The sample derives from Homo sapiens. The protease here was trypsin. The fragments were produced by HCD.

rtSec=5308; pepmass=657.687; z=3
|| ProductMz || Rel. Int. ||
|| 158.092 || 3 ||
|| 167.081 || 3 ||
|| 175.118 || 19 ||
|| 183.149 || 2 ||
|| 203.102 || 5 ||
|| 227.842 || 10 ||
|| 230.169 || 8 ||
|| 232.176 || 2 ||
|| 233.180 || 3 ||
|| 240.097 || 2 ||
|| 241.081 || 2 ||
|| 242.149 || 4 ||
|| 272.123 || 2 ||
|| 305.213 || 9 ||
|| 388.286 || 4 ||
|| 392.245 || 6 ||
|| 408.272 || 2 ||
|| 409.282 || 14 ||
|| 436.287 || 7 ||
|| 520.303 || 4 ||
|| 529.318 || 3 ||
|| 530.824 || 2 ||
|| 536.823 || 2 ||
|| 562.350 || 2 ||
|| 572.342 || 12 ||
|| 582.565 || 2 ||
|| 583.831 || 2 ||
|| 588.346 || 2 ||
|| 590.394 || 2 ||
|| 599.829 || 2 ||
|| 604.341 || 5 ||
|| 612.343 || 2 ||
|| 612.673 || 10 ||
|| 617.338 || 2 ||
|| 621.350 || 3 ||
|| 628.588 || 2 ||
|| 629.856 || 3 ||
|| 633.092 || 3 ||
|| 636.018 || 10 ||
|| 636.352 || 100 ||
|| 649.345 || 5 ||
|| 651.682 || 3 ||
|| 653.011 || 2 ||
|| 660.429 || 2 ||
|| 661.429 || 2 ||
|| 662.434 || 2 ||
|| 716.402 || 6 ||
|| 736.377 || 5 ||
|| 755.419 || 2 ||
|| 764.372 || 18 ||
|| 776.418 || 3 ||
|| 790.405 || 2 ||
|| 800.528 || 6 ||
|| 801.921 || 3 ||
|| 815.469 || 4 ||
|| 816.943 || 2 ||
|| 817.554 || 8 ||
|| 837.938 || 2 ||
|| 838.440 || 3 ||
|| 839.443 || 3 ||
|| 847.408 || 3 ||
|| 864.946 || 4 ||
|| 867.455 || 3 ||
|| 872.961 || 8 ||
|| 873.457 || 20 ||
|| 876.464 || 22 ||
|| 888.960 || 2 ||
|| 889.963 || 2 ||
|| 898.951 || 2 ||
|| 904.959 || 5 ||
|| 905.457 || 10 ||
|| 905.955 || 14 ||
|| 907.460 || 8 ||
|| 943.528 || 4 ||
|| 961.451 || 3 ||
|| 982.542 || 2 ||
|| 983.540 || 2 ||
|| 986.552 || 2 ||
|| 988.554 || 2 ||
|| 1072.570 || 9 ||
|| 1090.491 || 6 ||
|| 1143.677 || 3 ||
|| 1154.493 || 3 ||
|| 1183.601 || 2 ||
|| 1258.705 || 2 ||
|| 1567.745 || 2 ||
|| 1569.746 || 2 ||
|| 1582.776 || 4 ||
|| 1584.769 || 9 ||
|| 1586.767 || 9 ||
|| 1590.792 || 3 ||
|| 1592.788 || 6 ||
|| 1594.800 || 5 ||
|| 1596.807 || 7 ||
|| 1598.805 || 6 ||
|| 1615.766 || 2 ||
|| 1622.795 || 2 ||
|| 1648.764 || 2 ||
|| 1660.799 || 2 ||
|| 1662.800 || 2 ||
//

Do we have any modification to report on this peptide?
Yes. Modification entry: a TMTpro tag on the N-terminus, oxidation on M5 and a TMTpro tag on K10.

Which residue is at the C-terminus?
Arginine, i.e. R.

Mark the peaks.
175.118  y(1)
817.554  y(4)
409.282  y(4)^2+
530.824  y(6)^2+
604.341  y(7)^2+
790.405  y(10)^2+
392.245  b(1)
520.303  b(2)
649.345  b(3)
764.372  b(4)
1154.493  b(7)
158.092  y(1)-NH3
590.394  y(2)-NH3
800.528  y(4)-NH3
1143.677  y(7)-CH4SO
572.342  y(7)-CH4SO^2+
1258.705  y(8)-CH4SO
847.408  b(5)-CH4SO
961.451  b(6)-CH4SO
1090.491  b(7)-CH4SO
889.963  b(10)-H2O^2+
621.350  a(3)
736.377  a(4)
636.352  precursor-CH4SO^3+
651.682  precursor-H2O^3+
305.213  cleaved tag

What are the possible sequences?
  (+304.21)-SQEDM(+15.99)NEPLK(+304.21)R: confident